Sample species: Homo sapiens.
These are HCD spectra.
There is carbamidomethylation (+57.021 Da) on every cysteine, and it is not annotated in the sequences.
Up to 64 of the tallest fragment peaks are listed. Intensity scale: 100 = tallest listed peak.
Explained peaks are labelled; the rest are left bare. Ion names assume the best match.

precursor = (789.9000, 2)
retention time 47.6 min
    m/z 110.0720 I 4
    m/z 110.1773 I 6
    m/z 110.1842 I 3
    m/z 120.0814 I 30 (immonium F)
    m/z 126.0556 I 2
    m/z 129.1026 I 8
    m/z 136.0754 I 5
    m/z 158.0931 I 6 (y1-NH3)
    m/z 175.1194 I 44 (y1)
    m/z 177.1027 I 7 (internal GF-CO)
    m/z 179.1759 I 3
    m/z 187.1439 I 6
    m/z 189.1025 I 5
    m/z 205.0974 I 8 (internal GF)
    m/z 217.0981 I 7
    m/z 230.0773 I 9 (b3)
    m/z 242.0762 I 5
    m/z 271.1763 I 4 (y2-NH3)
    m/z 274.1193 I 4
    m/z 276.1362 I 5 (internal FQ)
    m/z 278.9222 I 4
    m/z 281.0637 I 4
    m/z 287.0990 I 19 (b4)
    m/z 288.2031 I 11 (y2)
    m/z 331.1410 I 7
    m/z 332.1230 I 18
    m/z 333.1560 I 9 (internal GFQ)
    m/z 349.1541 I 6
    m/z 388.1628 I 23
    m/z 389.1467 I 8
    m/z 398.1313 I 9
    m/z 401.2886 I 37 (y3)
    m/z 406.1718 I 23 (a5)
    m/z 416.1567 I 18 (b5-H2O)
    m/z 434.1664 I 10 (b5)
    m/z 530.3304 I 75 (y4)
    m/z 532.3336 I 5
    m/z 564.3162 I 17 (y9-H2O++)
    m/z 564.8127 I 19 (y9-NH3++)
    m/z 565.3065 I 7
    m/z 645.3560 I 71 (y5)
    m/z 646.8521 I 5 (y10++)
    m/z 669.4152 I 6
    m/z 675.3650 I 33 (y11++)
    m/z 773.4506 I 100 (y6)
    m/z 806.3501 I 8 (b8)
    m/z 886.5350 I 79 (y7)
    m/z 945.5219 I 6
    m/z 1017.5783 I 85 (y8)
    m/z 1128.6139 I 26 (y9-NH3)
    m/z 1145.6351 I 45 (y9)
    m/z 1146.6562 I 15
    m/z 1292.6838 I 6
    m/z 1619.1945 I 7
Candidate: GGDGFQMIKDELLR, 0.99
Chemical formula: C68H111N19O22S; Mass error: -1.1 ppm; Share of listed intensity explained: 81%; Observed mass: 1577.785 Da; Residues whose order the peaks leave open: G1-D3